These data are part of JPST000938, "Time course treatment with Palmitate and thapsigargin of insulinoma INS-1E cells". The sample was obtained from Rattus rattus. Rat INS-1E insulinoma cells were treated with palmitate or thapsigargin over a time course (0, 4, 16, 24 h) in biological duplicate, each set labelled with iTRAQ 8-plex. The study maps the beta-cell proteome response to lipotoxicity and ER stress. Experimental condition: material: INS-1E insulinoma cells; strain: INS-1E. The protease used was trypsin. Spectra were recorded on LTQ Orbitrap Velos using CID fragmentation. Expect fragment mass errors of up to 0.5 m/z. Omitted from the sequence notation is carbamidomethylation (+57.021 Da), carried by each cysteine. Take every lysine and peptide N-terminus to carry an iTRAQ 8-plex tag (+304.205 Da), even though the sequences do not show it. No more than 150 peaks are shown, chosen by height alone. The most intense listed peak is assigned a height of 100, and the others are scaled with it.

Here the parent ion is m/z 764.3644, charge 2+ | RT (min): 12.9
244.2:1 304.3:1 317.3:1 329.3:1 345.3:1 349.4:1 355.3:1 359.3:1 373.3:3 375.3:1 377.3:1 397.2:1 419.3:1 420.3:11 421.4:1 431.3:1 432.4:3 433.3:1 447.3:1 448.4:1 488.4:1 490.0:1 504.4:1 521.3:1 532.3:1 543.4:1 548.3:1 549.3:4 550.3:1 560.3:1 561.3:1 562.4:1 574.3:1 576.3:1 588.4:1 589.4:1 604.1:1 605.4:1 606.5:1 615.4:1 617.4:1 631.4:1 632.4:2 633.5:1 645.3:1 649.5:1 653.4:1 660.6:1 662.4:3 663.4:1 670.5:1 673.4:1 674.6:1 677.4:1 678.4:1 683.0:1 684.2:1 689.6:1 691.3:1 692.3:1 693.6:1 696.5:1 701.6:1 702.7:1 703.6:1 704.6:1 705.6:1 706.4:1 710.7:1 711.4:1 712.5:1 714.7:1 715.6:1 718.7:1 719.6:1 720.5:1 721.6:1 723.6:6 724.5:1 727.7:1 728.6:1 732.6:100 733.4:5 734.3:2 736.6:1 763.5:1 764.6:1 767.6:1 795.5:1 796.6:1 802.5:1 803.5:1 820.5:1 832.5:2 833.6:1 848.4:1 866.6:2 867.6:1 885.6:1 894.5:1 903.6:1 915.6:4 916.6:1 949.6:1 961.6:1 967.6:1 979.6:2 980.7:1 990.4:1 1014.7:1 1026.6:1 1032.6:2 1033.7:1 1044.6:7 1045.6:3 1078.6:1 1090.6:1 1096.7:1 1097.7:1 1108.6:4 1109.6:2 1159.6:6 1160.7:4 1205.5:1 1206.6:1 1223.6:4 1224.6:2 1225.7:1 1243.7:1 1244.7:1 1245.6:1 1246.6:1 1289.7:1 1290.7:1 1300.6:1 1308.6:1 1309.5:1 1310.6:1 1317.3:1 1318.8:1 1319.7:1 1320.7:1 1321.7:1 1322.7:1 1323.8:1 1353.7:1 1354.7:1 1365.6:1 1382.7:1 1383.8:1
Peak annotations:
ion	m/z
b1	420.3
b1 isotope	421.4
y3	432.4
y3 isotope	433.3
b2	549.3
b2 isotope	550.3
y5	662.4
y5 isotope	663.4
y7	832.5
y7 isotope	833.6
y9	1108.6
y9 isotope	1109.6
b8	1224.6
b8 isotope	1225.7
Proposed peptides:
1) DEM(ox)VATEQER [99%]
PTMs: oxidation on M3
Elemental formula: C54[13C]7H102N17[15N]O25S
Calculated monoisotopic mass: 1526.7189 Da
Precursor mass error: -3.1 ppm
Intensity explained: 14%
Bond coverage: 6 of 9
Measured neutral mass: 1526.714 Da
Stretches of unproven order: V4-A5, T6-E7, E9-R10